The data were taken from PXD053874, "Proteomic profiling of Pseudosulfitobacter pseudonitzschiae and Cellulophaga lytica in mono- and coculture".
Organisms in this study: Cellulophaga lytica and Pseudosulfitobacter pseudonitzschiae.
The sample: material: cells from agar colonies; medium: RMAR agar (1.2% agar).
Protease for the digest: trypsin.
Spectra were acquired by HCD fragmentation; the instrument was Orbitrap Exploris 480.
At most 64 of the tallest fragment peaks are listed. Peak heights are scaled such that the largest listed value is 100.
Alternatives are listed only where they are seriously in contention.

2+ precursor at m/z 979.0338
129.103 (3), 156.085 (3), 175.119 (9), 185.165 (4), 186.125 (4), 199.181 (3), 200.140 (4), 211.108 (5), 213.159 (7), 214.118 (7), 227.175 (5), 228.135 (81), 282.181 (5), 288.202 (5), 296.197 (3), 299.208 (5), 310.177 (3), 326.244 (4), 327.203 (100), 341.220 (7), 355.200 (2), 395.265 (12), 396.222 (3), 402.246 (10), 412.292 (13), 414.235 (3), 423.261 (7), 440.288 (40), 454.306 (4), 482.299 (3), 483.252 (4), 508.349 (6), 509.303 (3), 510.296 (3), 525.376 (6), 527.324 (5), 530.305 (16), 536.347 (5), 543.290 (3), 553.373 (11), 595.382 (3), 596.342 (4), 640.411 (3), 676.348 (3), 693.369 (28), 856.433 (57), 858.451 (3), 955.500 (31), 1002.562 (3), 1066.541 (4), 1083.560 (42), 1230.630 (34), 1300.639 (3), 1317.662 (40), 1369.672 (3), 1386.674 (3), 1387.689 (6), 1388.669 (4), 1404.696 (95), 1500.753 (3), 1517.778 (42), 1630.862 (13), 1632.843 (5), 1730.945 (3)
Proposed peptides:
  LNVLLSSFQVYYQNLR, probability 99%
Theoretical neutral mass: 1956.0469 Da
Bonds covered: 14 of 15
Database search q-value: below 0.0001
Species: Cellulophaga lytica
Identified fragments: 175.12 is y1 | 185.17 is VL-CO internal | 186.13 is NV-CO internal | 199.18 is LL-CO internal | 200.14 is a2 | 211.11 is b2-NH3 | 213.16 is VL internal | 214.12 is NV internal | 227.18 is LL internal | 228.14 is b2 | 288.20 is y2 | 299.21 is a3 | 310.18 is b3-NH3 | 326.24 is VLL internal | 327.20 is b3 | 402.25 is y3 | 412.29 is a4 | 423.26 is b4-NH3 | 440.29 is b4 | 525.38 is a5 | 530.31 is y4 | 536.35 is b5-NH3 | 553.37 is b5 | 676.35 is y5-NH3 | 693.37 is y5 | 856.43 is y6 | 955.50 is y7 | 1002.56 is b9 | 1066.54 is y8-NH3 | 1083.56 is y8 | 1230.63 is y9 | 1300.64 is y10-NH3 | 1317.66 is y10 | 1386.67 is y11-H2O | 1404.70 is y11 | 1500.75 is y12-NH3 | 1517.78 is y12 | 1630.86 is y13